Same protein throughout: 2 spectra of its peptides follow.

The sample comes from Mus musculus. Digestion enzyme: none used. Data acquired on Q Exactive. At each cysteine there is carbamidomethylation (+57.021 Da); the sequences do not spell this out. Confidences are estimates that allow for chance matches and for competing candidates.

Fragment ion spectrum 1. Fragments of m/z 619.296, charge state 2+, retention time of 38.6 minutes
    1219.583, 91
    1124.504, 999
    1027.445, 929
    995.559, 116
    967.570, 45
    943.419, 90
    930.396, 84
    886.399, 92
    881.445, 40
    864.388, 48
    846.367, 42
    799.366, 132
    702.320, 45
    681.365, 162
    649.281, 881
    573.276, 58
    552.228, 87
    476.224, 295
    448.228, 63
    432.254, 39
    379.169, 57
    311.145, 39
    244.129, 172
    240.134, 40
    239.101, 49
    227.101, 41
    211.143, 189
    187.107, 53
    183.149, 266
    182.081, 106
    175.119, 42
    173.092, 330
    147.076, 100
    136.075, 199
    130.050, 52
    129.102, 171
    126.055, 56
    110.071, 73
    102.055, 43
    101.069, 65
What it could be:
- IPPSGHPPESGY 99%
Assigned peaks: y11 at 1124.504, y10 at 1027.445, y6 at 649.281, PPSGH internal at 476.224, a2 at 183.149, immonium Y at 136.075, b2 at 211.143, y1 at 182.081, y5 at 552.228, y9 at 930.396, immonium H at 110.071, PPSGHP internal at 573.276, PSGH internal at 379.169, y2 at 239.101, immonium E at 102.055, PE internal at 227.101

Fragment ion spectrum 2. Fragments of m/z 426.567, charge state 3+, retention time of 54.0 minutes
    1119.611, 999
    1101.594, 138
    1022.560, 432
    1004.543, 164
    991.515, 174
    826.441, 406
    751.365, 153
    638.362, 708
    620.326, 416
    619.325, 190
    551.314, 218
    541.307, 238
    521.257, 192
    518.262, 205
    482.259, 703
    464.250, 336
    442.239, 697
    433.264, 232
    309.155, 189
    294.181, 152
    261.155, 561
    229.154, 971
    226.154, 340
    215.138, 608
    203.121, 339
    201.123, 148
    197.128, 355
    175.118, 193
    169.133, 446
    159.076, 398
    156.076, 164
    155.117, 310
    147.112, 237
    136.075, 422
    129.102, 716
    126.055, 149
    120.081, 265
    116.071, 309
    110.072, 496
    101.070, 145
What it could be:
- ASPPVSTPVTGHK 99%
Assigned peaks: y11 at 1119.611, y1-H2O at 129.102, y6 at 638.362, PPVST internal at 482.259, y4 at 442.239, immonium H at 110.072, y10 at 1022.560, y8 at 826.441, b2 at 159.076, y5 at 541.307, y1 at 147.112, y10-H2O at 1004.543, PPV internal at 294.181, y11-H2O at 1101.594

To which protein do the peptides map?
Lipoma-preferred partner homolog (Lpp, Q8BFW7).

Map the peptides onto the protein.
ASPPVSTPVTGHK (151-163), IPPSGHPPESGY (277-288).

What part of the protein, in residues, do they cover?
They cover 25 of 613 residues (4%).